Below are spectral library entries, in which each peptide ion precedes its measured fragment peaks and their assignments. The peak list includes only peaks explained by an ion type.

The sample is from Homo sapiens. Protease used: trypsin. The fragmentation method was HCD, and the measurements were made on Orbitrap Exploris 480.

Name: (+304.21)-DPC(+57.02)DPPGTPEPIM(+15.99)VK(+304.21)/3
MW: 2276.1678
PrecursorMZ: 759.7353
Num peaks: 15
252.1340 4 int PPG
305.2143 23 whole tag
353.1817 4 int PPGT
358.1796 6 int PIM(+15.99)
420.2411 100 b1+
451.3197 39 y1+
454.2838 4 y5++
517.2944 9 b2+
550.3869 15 y2+
633.4247 9 y3-CH4SO+
677.3259 4 b3+
697.4250 9 y3+
792.3514 36 b4+
843.5610 9 y5-CH4SO+
907.5569 4 y5+
Certainty: 0.90